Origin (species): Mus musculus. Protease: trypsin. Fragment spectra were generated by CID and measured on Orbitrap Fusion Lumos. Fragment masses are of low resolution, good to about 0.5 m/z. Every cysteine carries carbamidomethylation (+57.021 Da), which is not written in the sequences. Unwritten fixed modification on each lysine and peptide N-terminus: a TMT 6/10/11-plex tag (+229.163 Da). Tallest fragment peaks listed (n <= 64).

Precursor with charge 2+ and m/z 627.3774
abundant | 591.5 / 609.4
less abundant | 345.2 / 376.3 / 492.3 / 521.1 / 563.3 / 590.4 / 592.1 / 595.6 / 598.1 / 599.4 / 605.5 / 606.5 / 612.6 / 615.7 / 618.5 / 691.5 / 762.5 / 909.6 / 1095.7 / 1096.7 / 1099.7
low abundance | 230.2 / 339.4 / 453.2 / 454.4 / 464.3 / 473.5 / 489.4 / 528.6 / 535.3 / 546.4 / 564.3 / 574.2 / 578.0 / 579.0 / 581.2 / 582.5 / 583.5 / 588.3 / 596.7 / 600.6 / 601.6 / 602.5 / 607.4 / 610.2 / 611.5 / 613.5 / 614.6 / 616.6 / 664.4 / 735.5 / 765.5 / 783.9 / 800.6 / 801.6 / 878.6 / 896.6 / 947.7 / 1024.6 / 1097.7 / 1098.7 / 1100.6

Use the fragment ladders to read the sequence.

With a charge of 2+, the precursor at m/z 627.3774 amounts to 1252.740 Da as a neutral molecule.

Here is the y series, read from the C-terminus and starting from water plus a proton (19.018):
y1 376.3: +357.3 = K(+229.16)
y2 489.4: +113.1 = L/I
y3 590.4: +101.0 = T
y4 691.5: +101.1 = T
y5 762.5: +71.0 = A
y6 909.6: +147.1 = F
Remaining mass between the last y ion and MH+: 344.1 = D with the terminal +229.16

With a proton (1.007) as the starting point, the b ladder from the N-terminus reads:
b1 345.2: +344.2 = D with the terminal +229.16
b2 492.3: +147.1 = F
b3 563.3: +71.0 = A
b4 664.4: +101.1 = T
b5 765.5: +101.1 = T
b6 878.6: +113.1 = L/I
Between the last b ion and the whole peptide (MH+ - H2O): 357.1 = K(+229.16)

Calculated mass 1252.743 Da; matched peptide DFATTLK. The ladders do not distinguish L from I.

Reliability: near certain
Matched peaks:
  618.5 precursor-18^2
  376.3 y1
  909.6 y6
  345.2 b1
  691.5 y4
  563.3 b3
  762.5 y5
  590.4 y3
  492.3 b2
  664.4 b4
  489.4 y2
  878.6 b6
  464.3 a2
  765.5 b5
  535.3 a3
  564.3 b3 13C